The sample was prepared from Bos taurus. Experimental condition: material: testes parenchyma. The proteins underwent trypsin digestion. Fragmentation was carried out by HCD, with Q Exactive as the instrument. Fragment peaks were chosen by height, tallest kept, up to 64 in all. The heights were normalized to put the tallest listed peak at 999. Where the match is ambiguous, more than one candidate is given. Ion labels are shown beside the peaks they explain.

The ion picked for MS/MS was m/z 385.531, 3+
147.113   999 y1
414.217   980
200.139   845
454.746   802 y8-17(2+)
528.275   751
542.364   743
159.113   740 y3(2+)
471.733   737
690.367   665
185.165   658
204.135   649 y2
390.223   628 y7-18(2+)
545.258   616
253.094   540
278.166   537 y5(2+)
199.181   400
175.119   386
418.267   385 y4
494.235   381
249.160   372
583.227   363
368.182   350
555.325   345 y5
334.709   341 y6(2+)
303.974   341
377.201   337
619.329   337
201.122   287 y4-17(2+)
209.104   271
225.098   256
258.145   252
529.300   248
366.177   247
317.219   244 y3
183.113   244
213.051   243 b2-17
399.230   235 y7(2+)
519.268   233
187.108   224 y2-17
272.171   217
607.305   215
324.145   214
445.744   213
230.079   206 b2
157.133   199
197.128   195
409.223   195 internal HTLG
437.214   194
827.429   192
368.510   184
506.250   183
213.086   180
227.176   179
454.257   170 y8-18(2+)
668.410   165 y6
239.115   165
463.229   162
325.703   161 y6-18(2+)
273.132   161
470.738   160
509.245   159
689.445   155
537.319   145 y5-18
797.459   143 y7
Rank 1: NDQEIHTLGK 99%
Molecular formula: C48H79N15O18 | Calculated monoisotopic mass: 1153.5728 Da | Measured neutral mass: 1153.571 Da | Residues the ladder does not order: N1-D2
Probably mixed in: VIDHAIETEK, charge 3, m/z 385.54; its peaks: 377.201 y3 | 506.250 y4 | 619.329 y5 | 690.367 y6 | 827.429 y7